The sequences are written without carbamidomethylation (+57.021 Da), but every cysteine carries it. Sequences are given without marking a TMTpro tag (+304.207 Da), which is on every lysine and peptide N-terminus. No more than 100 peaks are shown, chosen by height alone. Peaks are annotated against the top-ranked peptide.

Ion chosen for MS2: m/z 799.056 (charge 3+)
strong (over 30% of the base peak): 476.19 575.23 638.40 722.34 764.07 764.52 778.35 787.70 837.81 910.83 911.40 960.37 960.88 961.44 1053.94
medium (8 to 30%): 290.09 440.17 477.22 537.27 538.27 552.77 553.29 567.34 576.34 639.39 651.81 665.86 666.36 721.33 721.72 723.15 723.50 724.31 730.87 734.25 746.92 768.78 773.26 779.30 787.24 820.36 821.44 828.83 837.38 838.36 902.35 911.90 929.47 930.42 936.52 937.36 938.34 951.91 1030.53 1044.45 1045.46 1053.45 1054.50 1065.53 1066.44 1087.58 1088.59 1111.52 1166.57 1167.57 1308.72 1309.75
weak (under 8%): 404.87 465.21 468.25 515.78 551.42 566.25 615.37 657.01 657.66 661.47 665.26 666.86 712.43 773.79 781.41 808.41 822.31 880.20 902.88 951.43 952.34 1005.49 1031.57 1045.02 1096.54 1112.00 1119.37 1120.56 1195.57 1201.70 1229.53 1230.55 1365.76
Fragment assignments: {"290.09": "y2", "440.17": "a1", "468.25": "b1", "476.19": "y3", "477.22": "y3 13C", "567.34": "b2", "575.23": "y4", "576.34": "y4 13C", "615.37": "b8^2+", "638.40": "b3", "639.39": "b3 13C", "657.01": "b9-H2O^2+", "665.86": "b9^2+", "721.33": "b10-H2O^2+", "722.34": "y5", "723.15": "y5 13C", "787.70": "b11^2+", "821.44": "y6", "822.31": "y6 13C", "837.81": "b12^2+", "911.40": "b13^2+", "929.47": "b5", "930.42": "b5 13C", "936.52": "y7", "951.43": "b14-H2O^2+", "960.88": "b14^2+", "1044.45": "b6 or b15-H2O^2+", "1053.94": "b15^2+", "1065.53": "y8", "1111.52": "b16^2+", "1166.57": "y9", "1167.57": "y9 13C", "1229.53": "b8"}
Peptide candidates:
1) YVAYQDGQTEDVFVWDR: high
PTMs: only the fixed ones
Protein match: Uncharacterized protein (KY5_6637c, A0A291QJN8)
Protein positions: 225-241
Organism: Streptomyces formicae
Observed mass: 2394.146 Da

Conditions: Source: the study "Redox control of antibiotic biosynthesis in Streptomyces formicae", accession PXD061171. The biological source of the sample is Streptomyces formicae. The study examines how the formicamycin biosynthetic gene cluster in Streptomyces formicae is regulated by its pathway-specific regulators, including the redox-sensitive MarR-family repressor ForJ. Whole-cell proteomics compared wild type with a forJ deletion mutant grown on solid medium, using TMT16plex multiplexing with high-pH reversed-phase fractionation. Experimental condition: material: whole-cell biomass; medium: SFM agar; time: 5 days growth. The enzyme used for digestion was trypsin. MS2 spectra: CID, acquired on Orbitrap Eclipse. Fragment masses are of low resolution, good to about 0.5 m/z.